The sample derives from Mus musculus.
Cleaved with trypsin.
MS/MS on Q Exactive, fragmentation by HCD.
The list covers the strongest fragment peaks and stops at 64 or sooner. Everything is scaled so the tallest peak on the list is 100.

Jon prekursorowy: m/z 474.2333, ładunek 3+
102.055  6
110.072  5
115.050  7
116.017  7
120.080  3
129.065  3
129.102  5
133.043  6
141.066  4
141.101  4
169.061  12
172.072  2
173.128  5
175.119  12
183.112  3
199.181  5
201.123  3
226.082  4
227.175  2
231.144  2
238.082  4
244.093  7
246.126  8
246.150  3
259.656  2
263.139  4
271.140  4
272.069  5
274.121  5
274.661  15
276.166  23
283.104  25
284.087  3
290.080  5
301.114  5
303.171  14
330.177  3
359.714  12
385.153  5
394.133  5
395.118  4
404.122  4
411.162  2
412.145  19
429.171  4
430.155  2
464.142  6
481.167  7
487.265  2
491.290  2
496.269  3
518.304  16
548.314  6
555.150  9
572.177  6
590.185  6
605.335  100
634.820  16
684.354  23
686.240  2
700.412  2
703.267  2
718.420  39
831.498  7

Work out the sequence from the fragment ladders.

The precursor sits at m/z 474.2333 with charge 3+, so the neutral mass is 1419.678 Da.

y series, read from the C-terminus, starting from water plus a proton (19.018):
y1 175.119: +156.101 = R
y2 276.166: +101.047 = T
y? 518.304: +242.138 = perhaps E + L/I, or K + N (order unknown)
y? 605.335: +87.031 = S
y? 718.420: +113.085 = L/I
y? 831.498: +113.078 = L/I
From: last y ion; to: whole peptide (MH+); difference: 589.19 = unidentified residues

b series, reading in from the N-terminus, initial value a proton (1.007):
b? 301.114: +300.107 = perhaps H + Y, or N + W (order unknown)
b? 430.155: +129.041 = E
b? 590.185: +160.030 = C(+57.02)
b? 703.267: +113.082 = L/I

Combined: [300.107 Da]EC(cam)LLS[242.138 Da]TR. These steps give only the mass of each gap. Each L may be isoleucine.

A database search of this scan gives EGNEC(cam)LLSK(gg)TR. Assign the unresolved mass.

300.107: EGN, 300.107 by calculation
242.138: K(gg), 242.138 by calculation
Its calculated mass is 1419.678 Da, and the precursor gives 1419.678.

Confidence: 0.99
Assignments: y1 at 175.119; y2 at 276.166; y3 at 518.304; y3++ at 259.656; y4 at 605.335; y4++ at 303.171; y5 at 718.420; y5++ at 359.714; y6 at 831.498; y7++ at 496.269; b3 at 301.114; b4 at 430.155; b5 at 590.185; b6 at 703.267; y5-H2O at 700.412; y7-H2O++ at 487.265; b2-H2O at 169.061; b3-H2O at 283.104; b3-NH3 at 284.087; b4-H2O at 412.145; b5-H2O at 572.177; b6-NH3 at 686.240; a1 at 102.055; internal GN at 172.072; internal LS-CO at 173.128; internal LS-H2O at 183.112; internal LL-CO at 199.181; internal LS at 201.123; internal NE-H2O at 226.082; internal LL at 227.175; internal NE at 244.093; internal C(cam)L-CO at 246.126; internal EC(cam)-H2O at 272.069; internal C(cam)L at 274.121; internal EC(cam) at 290.080; internal SK(gg) at 330.177; internal NEC(cam) at 404.122; imm. C(cam) at 133.043